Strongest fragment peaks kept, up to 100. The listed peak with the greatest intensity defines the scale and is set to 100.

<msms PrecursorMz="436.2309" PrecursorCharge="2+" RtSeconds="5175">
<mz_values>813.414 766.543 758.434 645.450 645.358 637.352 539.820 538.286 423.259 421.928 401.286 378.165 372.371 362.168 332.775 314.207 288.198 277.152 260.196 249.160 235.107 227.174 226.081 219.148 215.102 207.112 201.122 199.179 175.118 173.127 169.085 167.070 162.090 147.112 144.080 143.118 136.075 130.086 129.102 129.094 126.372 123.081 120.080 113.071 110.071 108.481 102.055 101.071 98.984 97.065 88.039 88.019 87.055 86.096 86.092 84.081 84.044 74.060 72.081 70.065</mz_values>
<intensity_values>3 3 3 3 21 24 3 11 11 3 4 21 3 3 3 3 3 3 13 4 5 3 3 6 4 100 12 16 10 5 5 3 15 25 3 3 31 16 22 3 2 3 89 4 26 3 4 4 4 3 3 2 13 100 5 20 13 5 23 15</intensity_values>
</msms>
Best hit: SFVDYIK (prob. 98%)
Elemental formula: C42H62N8O12; Calculated monoisotopic mass: 870.4487 Da; Intensity explained: 68%; Backbone bonds with an ion: 5 of 6; Precursor neutral mass: 870.447 Da
Peak assignments: 147.112 (y1) | 260.196 (y2) | 423.259 (y3) | 538.286 (y4) | 637.352 (y5) | 235.107 (b2) | 129.102 (y1-H2O) | 130.086 (y1-NH3) | 207.112 (a2) | 215.102 (int VD) | 249.160 (int YI-CO) | 277.152 (int YI) | 362.168 (int FVD) | 378.165 (int VDY) | 72.081 (V immonium) | 84.081 (K-NH3 immonium) | 86.096 (L/I immonium) | 88.039 (D immonium) | 120.080 (F immonium) | 136.075 (Y immonium)

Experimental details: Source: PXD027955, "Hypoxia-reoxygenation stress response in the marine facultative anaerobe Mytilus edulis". The sample was sourced from Mytilus edulis. Recorded for this sample: material: digestive gland mitochondria; extract: phosphoprotein enrichment; treatment: normoxic control. Digestion enzyme: trypsin. For these measurements the instrument was Q Exactive.